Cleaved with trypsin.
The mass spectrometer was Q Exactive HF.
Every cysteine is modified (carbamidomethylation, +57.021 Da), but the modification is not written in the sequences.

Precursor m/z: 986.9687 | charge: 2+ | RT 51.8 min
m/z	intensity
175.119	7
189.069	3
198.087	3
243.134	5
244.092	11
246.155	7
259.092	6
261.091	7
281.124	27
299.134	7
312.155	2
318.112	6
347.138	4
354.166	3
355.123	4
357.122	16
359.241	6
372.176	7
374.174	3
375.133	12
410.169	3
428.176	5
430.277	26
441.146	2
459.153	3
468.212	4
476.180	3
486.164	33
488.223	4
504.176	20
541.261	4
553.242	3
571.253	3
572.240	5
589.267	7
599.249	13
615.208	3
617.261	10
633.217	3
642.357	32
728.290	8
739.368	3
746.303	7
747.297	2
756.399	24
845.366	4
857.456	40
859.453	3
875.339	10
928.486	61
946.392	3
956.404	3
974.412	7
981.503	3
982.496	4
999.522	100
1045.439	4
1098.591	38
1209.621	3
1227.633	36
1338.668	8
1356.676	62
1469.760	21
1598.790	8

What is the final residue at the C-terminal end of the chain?
Residue: arginine (R).

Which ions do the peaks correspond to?
175.119	y1 +R
246.155	y2 +A
359.241	y3 +L
430.277	y4 +A
642.357	y6 +PD
756.399	y7 +N
928.486	y9 +AT
999.522	y10 +A
1098.591	y11 +V
1227.633	y12 +E
1356.676	y13 +E
1469.760	y14 +I
1598.790	y15 +E
244.092	b3 +EGG
375.133	b4 +M
504.176	b5 +E
617.261	b6 +I
746.303	b7 +E
875.339	b8 +E
974.412	b9 +V
739.368	y7-NH3
981.503	y10-H2O
982.496	y10-NH3
1209.621	y12-H2O
1338.668	y13-H2O
357.122	b4-H2O
486.164	b5-H2O
599.249	b6-H2O
728.290	b7-H2O
956.404	b9-H2O
347.138	a4
476.180	a5
589.267	a6
189.069	GM internal
243.134	EI internal
259.092	EE internal
261.091	ME internal
318.112	GME internal
354.166	EIE-H2O internal
372.176	EIE internal
374.174	MEI internal
428.176	TNPD internal

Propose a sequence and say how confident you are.
EGGMEIEEVAATNPDALAR
Certainty: 99%

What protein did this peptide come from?
Succinate--CoA ligase [ADP-forming] subunit beta (sucC, Q0RRK0), residues 137 to 155.